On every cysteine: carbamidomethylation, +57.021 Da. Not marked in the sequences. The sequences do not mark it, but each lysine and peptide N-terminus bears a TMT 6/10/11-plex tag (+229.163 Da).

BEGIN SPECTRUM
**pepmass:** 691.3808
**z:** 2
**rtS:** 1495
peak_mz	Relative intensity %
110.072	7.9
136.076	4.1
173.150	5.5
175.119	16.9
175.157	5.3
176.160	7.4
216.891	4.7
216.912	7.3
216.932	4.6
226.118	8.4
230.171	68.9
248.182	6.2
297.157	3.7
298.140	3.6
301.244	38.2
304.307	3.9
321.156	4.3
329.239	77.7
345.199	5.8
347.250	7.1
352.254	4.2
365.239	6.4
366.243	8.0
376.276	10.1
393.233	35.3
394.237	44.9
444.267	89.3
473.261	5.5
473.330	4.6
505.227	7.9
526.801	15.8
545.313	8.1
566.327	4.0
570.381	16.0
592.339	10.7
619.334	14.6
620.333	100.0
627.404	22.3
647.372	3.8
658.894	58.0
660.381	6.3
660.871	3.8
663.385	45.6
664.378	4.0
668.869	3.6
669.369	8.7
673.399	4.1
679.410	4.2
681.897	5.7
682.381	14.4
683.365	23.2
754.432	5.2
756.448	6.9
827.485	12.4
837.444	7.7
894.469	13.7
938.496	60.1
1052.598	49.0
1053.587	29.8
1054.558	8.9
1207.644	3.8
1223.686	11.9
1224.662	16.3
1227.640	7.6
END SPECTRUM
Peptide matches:
1) VDTPTTTVYR (90%)
Formula: C58[13C]4H101N14[15N]O20
Intensity explained: 35%
Backbone bonds with an ion: 4 of 9
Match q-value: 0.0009
Taxon: Rattus norvegicus
Measured neutral mass: 1380.747 Da
Labelled peaks: b2 = 444.267, b1 = 329.239, cleaved tag = 230.171, y8 = 938.496, a1 = 301.244, y1 = 175.119, p-H2O++ = 682.381, b3 = 545.313, y7 = 837.444, y2-NH3 = 321.156, Y immonium = 136.076, b9 = 1207.644

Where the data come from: Source organism: Rattus norvegicus. Sample conditions: material: adenohypophysis; multiplexed conditions: negative control and GnRH (gonadorelin) treated. Proteins were digested with trypsin. These are HCD spectra acquired on Q Exactive HF.